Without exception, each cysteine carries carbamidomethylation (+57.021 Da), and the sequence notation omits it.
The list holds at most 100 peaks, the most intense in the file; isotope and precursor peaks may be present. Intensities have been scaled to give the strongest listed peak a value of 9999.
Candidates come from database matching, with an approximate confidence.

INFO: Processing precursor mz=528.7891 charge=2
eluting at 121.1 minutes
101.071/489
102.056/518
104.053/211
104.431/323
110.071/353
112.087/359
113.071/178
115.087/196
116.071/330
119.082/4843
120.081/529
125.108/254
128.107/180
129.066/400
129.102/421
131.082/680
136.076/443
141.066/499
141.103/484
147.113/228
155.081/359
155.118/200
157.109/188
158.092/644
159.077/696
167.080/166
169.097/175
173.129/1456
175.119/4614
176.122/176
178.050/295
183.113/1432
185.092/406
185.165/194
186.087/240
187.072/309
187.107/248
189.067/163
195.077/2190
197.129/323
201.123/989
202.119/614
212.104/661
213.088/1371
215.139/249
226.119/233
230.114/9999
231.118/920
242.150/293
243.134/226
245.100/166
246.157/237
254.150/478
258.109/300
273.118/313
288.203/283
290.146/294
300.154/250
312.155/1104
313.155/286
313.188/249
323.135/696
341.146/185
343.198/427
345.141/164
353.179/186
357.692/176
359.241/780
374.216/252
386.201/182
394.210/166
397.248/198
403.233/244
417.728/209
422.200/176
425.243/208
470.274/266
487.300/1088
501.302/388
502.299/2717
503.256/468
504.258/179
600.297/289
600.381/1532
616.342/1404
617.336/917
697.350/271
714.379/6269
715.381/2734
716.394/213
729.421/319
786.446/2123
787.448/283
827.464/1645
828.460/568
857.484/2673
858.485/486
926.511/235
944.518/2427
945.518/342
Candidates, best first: {"TQIPDVIDR": "99%"}
Elemental formula: C45H77N13O16
Monoisotopic mass: 1055.5611 Da
Precursor error: +2.4 ppm
Share of listed intensity explained: 47%
Bonds covered: 6 of 8
Protein's organism: Bordetella bronchiseptica
Measured neutral mass: 1055.564 Da
Peaks accounted for:
imm. Q: 101.071
imm. R-NH3: 112.087
y1-H2O: 157.109
y1-NH3: 158.092
y1: 175.119
y1 iso1: 176.122
a2: 202.119
b2-H2O: 212.104
b2-NH3: 213.088
b2: 230.114
b2 iso1: 231.118
internal QI: 242.150
y2-NH3: 273.118
y2: 290.146
internal PDV: 312.155
b3: 343.198
y6^2: 357.692
y3-NH3: 386.201
y3: 403.233
internal IPDV: 425.243
y4: 502.299
y5-NH3: 600.297
y6-NH3: 697.350
y6: 714.379
y6 iso1: 715.381
y7: 827.464

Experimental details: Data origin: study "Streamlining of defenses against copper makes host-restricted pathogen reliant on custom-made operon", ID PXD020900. The biological material was derived from Bordetella bronchiseptica. Sample details: material: cells; medium: Stainer-Scholte medium. The enzyme used for digestion was trypsin. These spectra were measured on Q Exactive.